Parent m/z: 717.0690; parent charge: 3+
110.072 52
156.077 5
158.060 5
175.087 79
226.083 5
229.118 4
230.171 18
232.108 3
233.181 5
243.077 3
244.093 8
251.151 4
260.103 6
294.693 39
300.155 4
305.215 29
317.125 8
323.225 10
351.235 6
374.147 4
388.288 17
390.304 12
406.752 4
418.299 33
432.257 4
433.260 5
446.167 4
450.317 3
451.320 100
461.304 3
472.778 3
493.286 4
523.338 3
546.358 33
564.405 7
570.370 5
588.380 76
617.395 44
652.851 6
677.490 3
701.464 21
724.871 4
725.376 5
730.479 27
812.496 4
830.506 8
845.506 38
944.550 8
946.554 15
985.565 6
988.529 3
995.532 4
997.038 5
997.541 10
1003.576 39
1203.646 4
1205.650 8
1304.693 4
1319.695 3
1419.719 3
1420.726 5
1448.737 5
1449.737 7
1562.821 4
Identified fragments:
* 451.320 = y_1 +K[+304.2071]
* 588.380 = y_2 +H
* 294.693 = y_2^2
* 701.464 = y_3 +L
* 351.235 = y_3^2
* 830.506 = y_4 +E
* 944.550 = y_5 +N
* 472.778 = y_5^2
* 1203.646 = y_7 +GW[+15.9949]
* 1304.693 = y_8 +T
* 652.851 = y_8^2
* 1419.719 = y_9 +D
* 418.299 = b_1 +[+304.2071]-L
* 546.358 = b_2 +Q
* 617.395 = b_3 +A
* 730.479 = b_4 +L
* 845.506 = b_5 +D
* 946.554 = b_6 +T
* 1003.576 = b_7 +G
* 1205.650 = b_8 +W[+15.9949]
* 1319.695 = b_9 +N
* 1448.737 = b_10 +E
* 570.370 = y_2-H2O
* 812.496 = y_4-H2O
* 406.752 = y_4-H2O^2
* 985.565 = b_7-H2O
* 390.304 = a_1
* 226.083 = internal-NE-H2O
* 229.118 = internal-LD
* 232.108 = internal-GW[+15.9949]-CO
* 244.093 = internal-NE
* 251.151 = internal-LH
* 260.103 = internal-GW[+15.9949]
* 300.155 = internal-ALD
* 317.125 = internal-W[+15.9949]N
* 374.147 = internal-GW[+15.9949]N
* 446.167 = internal-W[+15.9949]NE
* 110.072 = imm. H
* 305.215 = tag ion
* 1420.726 = y_9 M+1
* 1449.737 = b_10 M+1
Likeliest peptide: [+304.2071]-LQALDTGW[+15.9949]NELHK[+304.2071]
Match probability: 90%
Next best: none in contention
PTMs: a TMTpro tag on the N-terminus, oxidation on W8 and a TMTpro tag on K13 | Theoretical neutral mass: 2148.1824 Da | Explained intensity: 77% | Bond coverage: 12 of 12 | Source protein: Spectrin beta chain, non-erythrocytic 1 (SPTBN1, Q01082) | Protein positions: 1144-1156 | Taxon: Homo sapiens | Order not fixed by the main ion series: none

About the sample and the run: Conditions of this sample: organism: Homo sapiens; influenza A virus; strain: A549; material: cells; fraction: F13. Protein cleavage by trypsin. Acquired with HCD fragmentation.